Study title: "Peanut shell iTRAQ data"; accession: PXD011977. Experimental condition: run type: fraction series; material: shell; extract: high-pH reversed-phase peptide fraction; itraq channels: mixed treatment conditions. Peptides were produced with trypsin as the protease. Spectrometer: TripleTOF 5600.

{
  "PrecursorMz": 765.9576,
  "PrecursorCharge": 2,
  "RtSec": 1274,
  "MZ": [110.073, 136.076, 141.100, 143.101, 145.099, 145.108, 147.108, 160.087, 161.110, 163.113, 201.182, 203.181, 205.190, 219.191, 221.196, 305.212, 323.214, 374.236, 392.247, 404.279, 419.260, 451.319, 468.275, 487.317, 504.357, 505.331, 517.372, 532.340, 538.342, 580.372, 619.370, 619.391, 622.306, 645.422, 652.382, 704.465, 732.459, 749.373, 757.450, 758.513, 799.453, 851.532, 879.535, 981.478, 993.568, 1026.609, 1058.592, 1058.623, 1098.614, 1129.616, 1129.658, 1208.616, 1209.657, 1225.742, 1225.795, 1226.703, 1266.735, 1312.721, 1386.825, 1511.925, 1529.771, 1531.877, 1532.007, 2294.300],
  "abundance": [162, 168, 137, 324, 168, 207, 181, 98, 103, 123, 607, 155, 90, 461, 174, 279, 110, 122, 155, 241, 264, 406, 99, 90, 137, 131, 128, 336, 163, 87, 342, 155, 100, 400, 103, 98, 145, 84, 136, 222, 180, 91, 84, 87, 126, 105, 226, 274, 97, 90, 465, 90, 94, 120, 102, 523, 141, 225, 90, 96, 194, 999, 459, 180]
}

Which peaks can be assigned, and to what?
305.212 (tag ion); 392.247 (b1); 451.319 (y1); 487.317 (b2-H2O); 505.331 (b2); 538.342 (y2); 619.370 (b3); 652.382 (y3); 704.465 (a4); 732.459 (b4); 757.450 (p-NH3(2+)); 799.453 (y4); 851.532 (a5); 879.535 (b5); 993.568 (b6)

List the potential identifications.
- (itraq8)-SLNIFNSK(itraq8) (confidence 99%)

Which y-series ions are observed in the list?
y1, y2, y3 and y4.

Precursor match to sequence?
A theoretical m/z of 765.9586 puts the error at -1.3 ppm.